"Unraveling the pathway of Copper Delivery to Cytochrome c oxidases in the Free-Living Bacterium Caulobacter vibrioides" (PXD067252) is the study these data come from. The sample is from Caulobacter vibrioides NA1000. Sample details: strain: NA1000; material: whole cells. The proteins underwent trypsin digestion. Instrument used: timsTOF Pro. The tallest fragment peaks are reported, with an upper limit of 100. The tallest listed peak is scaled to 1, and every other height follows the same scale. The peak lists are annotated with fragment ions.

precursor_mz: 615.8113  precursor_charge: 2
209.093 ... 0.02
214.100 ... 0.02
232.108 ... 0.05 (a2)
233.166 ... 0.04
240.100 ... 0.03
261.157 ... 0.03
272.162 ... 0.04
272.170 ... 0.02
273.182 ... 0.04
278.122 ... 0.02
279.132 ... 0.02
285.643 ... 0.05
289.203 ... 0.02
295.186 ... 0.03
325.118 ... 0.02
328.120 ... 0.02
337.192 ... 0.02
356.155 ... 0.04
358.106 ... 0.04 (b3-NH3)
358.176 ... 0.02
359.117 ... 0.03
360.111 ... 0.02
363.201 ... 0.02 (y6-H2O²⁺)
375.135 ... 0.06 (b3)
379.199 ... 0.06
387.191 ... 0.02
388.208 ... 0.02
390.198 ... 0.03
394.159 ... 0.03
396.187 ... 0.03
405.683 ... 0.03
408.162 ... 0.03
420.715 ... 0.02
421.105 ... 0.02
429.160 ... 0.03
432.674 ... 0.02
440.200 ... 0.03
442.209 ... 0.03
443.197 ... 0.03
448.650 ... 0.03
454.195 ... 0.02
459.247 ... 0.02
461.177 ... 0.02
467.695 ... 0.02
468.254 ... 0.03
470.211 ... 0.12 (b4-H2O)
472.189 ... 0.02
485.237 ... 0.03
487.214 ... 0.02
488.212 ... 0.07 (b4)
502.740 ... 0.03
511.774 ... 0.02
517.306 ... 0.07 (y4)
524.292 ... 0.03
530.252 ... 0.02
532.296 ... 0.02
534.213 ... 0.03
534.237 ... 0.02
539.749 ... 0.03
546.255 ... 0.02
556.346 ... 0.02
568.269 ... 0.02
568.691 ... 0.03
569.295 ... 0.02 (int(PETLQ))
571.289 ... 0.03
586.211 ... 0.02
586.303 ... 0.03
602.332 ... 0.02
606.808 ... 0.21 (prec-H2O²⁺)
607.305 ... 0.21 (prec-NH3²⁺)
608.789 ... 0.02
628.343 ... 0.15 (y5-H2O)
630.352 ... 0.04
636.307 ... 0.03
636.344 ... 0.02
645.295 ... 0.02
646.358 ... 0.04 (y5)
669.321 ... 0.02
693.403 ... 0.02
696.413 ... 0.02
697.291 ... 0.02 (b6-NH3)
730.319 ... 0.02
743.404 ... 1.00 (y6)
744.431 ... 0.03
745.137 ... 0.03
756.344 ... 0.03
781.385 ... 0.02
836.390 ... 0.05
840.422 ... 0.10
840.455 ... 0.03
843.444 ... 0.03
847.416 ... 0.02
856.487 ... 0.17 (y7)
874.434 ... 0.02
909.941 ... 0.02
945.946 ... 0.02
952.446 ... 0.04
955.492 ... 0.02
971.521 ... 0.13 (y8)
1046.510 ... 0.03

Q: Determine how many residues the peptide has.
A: 10 residues.

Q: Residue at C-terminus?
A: Arginine, written R.

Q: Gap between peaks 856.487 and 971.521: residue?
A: The observed gap, 115.034, agrees with the residue mass of aspartate (D), 115.027.

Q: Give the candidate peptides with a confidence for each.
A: QMDIPETLQR (almost certain)